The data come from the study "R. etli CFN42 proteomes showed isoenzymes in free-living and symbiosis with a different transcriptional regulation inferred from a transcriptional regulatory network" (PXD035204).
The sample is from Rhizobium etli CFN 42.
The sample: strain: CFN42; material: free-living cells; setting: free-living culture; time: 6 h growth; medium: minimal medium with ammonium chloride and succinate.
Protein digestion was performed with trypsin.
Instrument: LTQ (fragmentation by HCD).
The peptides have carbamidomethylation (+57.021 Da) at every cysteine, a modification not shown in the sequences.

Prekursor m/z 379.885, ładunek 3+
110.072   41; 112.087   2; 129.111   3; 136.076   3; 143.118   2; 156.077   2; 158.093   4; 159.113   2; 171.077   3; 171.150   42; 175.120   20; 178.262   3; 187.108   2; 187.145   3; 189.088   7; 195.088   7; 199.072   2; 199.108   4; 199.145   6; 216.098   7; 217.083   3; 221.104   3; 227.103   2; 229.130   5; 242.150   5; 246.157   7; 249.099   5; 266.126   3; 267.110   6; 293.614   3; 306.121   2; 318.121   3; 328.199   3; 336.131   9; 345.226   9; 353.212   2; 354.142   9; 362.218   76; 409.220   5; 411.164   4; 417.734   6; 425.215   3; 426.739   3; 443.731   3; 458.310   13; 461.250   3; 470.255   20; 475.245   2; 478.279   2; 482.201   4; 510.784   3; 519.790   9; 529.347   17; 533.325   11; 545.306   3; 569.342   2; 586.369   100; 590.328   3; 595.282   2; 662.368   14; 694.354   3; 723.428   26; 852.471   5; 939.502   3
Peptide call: VVSEHGALVAR (near certain, 99%)
PTMs: none
Elemental formula: C49H84N16O15
Calculated monoisotopic mass: 1136.6302 Da
Explained intensity: 83%
Bond coverage: 10 of 10
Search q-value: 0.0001
From protein: 2-dehydro-3-deoxygluconokinase protein (kdgK, Q2K5L8)
Taxon: Rhizobium etli
Measured neutral mass: 1136.633 Da
Interpreted peaks:
586.369: y6
362.218: y7++
171.150: a2
110.072: imm. H
723.428: y7
175.120: y1
470.255: y9++
529.347: y5
458.310: y4
345.226: y3
336.131: int SEH-H2O
354.142: int SEH
519.790: y10++
195.088: int HG
189.088: int SE-CO
246.157: y2
267.110: int EH
417.734: y8-H2O++
199.145: b2
852.471: y8
249.099: int EH-H2O
229.130: y2-NH3
242.150: int GAL
158.093: y1-NH3
411.164: int SEHG
939.502: y9
461.250: y9-H2O++
426.739: y8++
266.126: int HGA
328.199: y3-NH3
217.083: int SE
510.784: y10-H2O++
187.108: int VS
159.113: int VS-CO
112.087: imm. R-NH3
569.342: y6-NH3
199.072: int SE-H2O